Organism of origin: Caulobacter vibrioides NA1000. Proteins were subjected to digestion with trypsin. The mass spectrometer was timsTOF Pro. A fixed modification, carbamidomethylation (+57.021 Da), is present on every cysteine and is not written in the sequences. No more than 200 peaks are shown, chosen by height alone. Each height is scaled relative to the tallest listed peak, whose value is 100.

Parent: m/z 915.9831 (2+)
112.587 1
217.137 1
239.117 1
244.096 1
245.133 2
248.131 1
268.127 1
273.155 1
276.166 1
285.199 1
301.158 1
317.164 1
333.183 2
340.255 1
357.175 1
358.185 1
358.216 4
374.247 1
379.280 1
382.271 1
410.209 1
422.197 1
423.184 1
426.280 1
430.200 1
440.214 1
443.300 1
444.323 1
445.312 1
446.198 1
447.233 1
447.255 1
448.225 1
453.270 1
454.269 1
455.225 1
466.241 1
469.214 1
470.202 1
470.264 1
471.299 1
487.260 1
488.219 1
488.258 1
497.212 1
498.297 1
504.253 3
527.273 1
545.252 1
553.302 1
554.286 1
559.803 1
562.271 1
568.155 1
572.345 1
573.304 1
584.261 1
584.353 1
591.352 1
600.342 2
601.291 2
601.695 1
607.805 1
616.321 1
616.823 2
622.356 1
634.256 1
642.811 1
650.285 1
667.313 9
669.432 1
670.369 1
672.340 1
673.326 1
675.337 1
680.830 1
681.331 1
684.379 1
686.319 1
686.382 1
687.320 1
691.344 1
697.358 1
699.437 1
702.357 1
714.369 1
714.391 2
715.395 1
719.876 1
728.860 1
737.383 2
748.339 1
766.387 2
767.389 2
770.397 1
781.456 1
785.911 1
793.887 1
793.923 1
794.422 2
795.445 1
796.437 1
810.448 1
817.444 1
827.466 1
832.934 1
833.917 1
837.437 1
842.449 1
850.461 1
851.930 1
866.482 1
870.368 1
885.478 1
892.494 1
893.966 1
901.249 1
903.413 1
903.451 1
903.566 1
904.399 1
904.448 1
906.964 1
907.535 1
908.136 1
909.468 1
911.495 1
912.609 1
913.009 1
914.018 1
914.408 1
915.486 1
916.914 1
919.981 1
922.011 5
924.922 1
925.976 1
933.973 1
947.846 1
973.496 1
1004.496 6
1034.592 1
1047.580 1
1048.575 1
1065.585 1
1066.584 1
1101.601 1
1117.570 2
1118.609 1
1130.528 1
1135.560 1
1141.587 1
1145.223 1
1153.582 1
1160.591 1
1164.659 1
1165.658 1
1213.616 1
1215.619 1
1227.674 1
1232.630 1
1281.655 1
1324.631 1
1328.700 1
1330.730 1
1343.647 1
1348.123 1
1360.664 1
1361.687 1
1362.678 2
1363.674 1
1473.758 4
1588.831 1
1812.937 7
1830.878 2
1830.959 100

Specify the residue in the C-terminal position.
Arginine, written R.

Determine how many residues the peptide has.
16 residues long.

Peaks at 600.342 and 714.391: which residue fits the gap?
The residue mass of asparagine (N) is 114.043, which matches the gap of 114.049.

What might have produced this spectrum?
MLIIENLTHVYGNGTR
P(correct): 0.99

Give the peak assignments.
a2 (217.137); b2 (245.133); y2 (276.166); y3 (333.183); internal IEN (357.175); b3 (358.216); y4-NH3 (430.200); y4 (447.233); internal NLTH (466.241); internal IIEN (470.264); b4 (471.299); y5 (504.253); a5 (572.345); b5 (600.342); y11-NH3^2 (607.805); y11^2 (616.321); y11^2 iso1 (616.823); y6-NH3 (650.285); y6 (667.313); y12^2 (680.830); y12^2 iso1 (681.331); b6-NH3 (697.358); b6 (714.391); b6 iso1 (715.395); y13-NH3^2 (728.860); y13^2 (737.383); y7 (766.387); y7 iso1 (767.389); y14^2 (793.923); b7-NH3 (810.448); b7 (827.466); y15^2 (850.461); y8 (903.451); y8 iso1 (904.448); p-H2O^2 (906.964); b8-NH3 (911.495); y9 (1004.496); b9-H2O (1047.580); b9 (1065.585); b9 iso1 (1066.584); y10 (1117.570); b10 (1164.659); b10 iso1 (1165.658); y11-H2O (1213.616); y12-NH3 (1343.647); y12 (1360.664); y13 (1473.758); p (1830.959)